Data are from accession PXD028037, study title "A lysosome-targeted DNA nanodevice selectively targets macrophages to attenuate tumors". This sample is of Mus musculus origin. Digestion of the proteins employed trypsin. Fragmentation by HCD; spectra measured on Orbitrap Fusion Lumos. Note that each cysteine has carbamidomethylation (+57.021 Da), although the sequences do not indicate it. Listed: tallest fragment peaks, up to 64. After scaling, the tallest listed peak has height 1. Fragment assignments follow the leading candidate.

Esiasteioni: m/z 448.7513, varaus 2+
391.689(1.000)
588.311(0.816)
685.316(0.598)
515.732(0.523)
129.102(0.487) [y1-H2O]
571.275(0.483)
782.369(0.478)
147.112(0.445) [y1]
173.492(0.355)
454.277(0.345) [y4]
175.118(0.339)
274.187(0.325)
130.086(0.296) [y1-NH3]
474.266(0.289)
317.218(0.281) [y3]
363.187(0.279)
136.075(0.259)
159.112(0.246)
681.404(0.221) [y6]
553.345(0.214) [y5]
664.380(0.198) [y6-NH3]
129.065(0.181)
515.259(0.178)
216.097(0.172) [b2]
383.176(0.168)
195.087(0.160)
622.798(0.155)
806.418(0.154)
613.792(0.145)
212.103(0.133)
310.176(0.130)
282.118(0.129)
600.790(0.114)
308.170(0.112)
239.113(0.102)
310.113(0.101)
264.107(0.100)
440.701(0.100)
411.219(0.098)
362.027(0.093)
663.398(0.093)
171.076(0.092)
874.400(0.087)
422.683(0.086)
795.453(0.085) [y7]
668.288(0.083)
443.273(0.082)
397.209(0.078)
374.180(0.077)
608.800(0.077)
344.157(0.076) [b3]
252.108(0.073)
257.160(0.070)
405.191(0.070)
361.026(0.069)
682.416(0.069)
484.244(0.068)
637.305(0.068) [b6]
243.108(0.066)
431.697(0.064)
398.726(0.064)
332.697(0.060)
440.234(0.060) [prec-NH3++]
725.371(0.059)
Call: TNQVHGLK (confidence 99%)
Modifications: none; Formula: C38H65N13O12; Theoretical neutral mass: 895.4876 Da; Mass error: +0.5 ppm; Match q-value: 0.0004; Termini: one end was not made by the enzyme